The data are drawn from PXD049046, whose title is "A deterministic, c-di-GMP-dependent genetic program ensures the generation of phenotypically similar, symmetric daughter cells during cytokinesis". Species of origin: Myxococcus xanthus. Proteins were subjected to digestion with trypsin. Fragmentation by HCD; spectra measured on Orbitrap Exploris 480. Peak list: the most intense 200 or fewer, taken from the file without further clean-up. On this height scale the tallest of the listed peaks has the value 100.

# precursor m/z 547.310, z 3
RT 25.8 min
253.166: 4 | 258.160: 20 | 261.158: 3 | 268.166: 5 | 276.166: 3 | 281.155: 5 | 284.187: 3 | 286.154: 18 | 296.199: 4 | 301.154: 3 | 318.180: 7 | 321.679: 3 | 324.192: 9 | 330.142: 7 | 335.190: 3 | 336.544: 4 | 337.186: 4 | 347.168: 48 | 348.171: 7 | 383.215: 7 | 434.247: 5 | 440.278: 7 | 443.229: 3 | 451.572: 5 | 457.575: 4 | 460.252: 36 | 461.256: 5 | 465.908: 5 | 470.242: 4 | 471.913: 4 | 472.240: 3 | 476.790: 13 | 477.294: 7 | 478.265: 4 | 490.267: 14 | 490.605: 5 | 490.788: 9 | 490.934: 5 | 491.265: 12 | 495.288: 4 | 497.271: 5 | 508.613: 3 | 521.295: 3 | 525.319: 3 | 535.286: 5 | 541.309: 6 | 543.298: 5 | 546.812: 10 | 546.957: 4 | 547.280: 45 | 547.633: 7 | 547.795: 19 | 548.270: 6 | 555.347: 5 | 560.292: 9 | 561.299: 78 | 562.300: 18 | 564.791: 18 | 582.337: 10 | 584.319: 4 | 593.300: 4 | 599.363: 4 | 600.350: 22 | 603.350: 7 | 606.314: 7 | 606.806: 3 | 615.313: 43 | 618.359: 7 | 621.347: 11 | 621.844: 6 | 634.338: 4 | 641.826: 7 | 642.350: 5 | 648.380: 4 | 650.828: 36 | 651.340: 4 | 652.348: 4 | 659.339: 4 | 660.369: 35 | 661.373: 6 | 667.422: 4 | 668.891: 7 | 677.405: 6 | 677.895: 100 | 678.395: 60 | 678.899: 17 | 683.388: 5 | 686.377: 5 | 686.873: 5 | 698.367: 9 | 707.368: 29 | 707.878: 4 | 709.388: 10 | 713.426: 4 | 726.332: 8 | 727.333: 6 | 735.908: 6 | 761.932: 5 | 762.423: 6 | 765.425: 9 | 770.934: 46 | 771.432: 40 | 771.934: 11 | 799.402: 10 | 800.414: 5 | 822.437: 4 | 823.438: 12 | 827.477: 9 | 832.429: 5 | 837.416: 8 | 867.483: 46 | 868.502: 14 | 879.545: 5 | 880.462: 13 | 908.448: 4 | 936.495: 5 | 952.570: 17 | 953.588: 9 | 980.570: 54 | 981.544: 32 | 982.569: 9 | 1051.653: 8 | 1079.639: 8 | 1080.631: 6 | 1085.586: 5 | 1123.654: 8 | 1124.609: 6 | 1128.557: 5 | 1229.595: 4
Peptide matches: {"VWIRPGTGLVTIN(deam)GR": "medium, 70%"}
Neutral mass: 1638.908 Da
Fragment matches: y13 2+ at 677.90, y5 at 561.30, y13 2+ isotope at 678.40, b9 at 980.57, y3 at 347.17, b8 at 867.48, y14 2+ at 770.93, y14 2+ isotope at 771.43, y4 at 460.25, y6 at 660.37, a2 at 258.16, y5 isotope at 562.30, b2 at 286.15, y13 2+ 2nd isotope at 678.90, a9 at 952.57, y12 2+ at 621.35, y14 2+ 2nd isotope at 771.93, b11-NH3 2+ at 582.34, b9 2+ at 490.79, b10 at 1079.64, y3 isotope at 348.17, y3-NH3 at 330.14, y13-H2O 2+ at 668.89, y14-NH3 2+ at 762.42, y6 isotope at 661.37, y12 2+ isotope at 621.84, parent-H2O 3+ at 541.31, b8 2+ at 434.25, y14-H2O 2+ at 761.93, y4 isotope at 461.26, y11 2+ at 543.30, y5 2+ at 281.16, y4-NH3 at 443.23, y6-H2O 2+ at 321.68